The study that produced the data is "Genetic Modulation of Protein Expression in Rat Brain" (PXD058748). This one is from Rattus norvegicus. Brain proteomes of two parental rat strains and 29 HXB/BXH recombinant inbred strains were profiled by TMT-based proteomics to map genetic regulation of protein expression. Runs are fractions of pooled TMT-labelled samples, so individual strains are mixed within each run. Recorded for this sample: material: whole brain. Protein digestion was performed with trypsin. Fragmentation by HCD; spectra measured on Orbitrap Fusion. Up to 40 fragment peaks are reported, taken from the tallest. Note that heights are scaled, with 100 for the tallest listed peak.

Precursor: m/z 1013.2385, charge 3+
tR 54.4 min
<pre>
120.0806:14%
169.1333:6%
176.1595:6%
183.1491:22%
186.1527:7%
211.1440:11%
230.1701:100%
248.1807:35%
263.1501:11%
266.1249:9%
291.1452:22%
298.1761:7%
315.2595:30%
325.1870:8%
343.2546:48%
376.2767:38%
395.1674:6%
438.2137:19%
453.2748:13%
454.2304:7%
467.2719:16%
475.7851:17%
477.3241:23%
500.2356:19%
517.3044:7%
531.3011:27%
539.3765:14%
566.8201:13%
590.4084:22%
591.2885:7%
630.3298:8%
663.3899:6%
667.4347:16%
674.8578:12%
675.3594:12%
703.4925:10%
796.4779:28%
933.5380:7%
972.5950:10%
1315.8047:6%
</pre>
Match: (tmt)-IPVQEHQATDFNLPLSSDIILTK(tmt)
Assignment confidence: high
Modifications: a TMT 6/10/11-plex tag on the N-terminus and a TMT 6/10/11-plex tag on K23
Molecular formula: C132[13C]8H227N31[15N]2O41
Calculated mass: 3036.6901 Da
Explained intensity: 79%
Cleavages seen: 13 of 22
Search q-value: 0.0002
Precursor neutral mass: 3036.694 Da
Ion assignments: 120.0806 is Imm-F, 183.1491 is int(LP-CO), 211.1440 is int(LP), 230.1701 is cleaved tag, 266.1249 is int(HQ), 298.1761 is int(PLS), 315.2595 is a1, 325.1870 is int(PVQ), 343.2546 is b1, 376.2767 is y1, 395.1674 is int(QEH), 438.2137 is int(HQAT), 454.2304 is int(PVQE), 467.2719 is b6(2+), 477.3241 is y2, 500.2356 is int(PLSSD), 531.3011 is b7(2+), 539.3765 is b3, 566.8201 is b8(2+), 590.4084 is y3, 591.2885 is int(PVQEH), 667.4347 is b4, 674.8578 is b10(2+), 675.3594 is b10(2+)+i, 703.4925 is y4, 796.4779 is b5, 933.5380 is b6, 1315.8047 is y10